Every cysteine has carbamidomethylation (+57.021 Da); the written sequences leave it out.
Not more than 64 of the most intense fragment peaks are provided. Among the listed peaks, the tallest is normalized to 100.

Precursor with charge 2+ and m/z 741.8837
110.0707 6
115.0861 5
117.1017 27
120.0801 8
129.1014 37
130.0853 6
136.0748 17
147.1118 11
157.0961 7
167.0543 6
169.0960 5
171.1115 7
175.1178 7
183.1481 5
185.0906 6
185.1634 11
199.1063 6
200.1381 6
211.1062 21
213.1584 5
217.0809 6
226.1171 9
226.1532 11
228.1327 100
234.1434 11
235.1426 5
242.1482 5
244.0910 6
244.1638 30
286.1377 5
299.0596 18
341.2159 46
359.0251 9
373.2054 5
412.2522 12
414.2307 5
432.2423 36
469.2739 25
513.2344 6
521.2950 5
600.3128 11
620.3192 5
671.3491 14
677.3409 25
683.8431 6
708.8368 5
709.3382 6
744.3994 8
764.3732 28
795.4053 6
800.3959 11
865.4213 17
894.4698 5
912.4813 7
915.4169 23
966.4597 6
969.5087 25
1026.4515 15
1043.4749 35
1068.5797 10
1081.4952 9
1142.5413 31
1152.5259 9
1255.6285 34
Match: VQLVQDEAMGPAPK
Confidence: very high, 99%
Elemental formula: C64H107N17O21S | Theoretical neutral mass: 1481.7548 Da | Mass error: -1.3 ppm | Bonds covered: 11 of 13 | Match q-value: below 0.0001 | From protein: Methionine adenosyltransferase 2 subunit beta (MAT2B, A0A671TSU7) | Residues: 17-30 | Organism: Sparus aurata | Stretches of unproven order: V1-Q2, P11-A12
Labelled peaks: 129.10 -> y1-H2O, 130.09 -> y1-NH3, 147.11 -> y1, 169.10 -> PA internal, 185.16 -> LV-CO internal, 200.14 -> a2, 211.11 -> b2-NH3, 213.16 -> LV internal, 226.12 -> GPA internal, 228.13 -> b2, 242.15 -> QL internal, 244.09 -> QD internal, 244.16 -> y2, 341.22 -> b3, 412.25 -> y4, 469.27 -> y5, 513.23 -> y10-H2O^2+, 600.31 -> y6, 671.35 -> y7, 800.40 -> y8, 915.42 -> y9, 1026.45 -> y10-NH3, 1043.47 -> y10, 1142.54 -> y11, 1255.63 -> y12
Probably co-isolated: KPLGQYGPAGVADTTSGSTPTSK (3+), giving 226.15 -> b2, 234.14 -> y2, 432.24 -> y4, 620.32 -> y6, 677.34 -> y7, 744.40 -> b7, 764.37 -> y8, 865.42 -> y9, 912.48 -> b9, 969.51 -> b10, 1068.58 -> b11, 1081.50 -> y11, 1152.53 -> y12

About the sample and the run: Material from Sparus aurata was analysed. Experimental condition: material: skin mucus; treatment: hypoxia. Proteolytic enzyme: trypsin. The instrument was Q Exactive.